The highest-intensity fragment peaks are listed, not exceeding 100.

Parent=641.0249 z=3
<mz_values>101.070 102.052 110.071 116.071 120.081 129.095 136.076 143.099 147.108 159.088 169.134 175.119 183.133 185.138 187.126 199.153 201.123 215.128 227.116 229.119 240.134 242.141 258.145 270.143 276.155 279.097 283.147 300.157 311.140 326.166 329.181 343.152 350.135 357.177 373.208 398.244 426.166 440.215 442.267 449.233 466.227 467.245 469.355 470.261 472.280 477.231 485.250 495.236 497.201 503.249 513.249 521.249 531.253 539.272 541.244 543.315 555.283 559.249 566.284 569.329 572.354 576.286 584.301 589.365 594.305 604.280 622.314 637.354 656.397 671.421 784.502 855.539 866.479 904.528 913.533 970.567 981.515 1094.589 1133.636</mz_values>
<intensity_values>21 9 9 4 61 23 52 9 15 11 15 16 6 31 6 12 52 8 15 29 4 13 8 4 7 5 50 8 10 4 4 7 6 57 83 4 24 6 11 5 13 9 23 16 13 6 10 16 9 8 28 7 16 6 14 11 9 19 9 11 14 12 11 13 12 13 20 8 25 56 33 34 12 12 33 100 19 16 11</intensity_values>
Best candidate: DIQIVGADPVGSILAVPEK, very high
Bonds covered: 10 of 18
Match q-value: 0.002
Observed mass: 1920.053 Da
Fragment ions:
373.21  y3
357.18  b3
201.12  a2
913.53  y9
229.12  b2
656.40  y6
101.07  Q immonium
470.26  b4
472.28  y4
543.32  y5
569.33  b5
442.27  a4
258.15  y2-H2O
276.16  y2
329.18  a3
Further peaks fit a co-eluting peptide: FYDAIVNALVR (2+), giving y1 175.12, b2 311.14, b3 426.17, b4 497.20, y5 572.35, y6 671.42, y7 784.50, y8 855.54, y9 970.57, y10 1133.64

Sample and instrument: Protease for the digest: trypsin.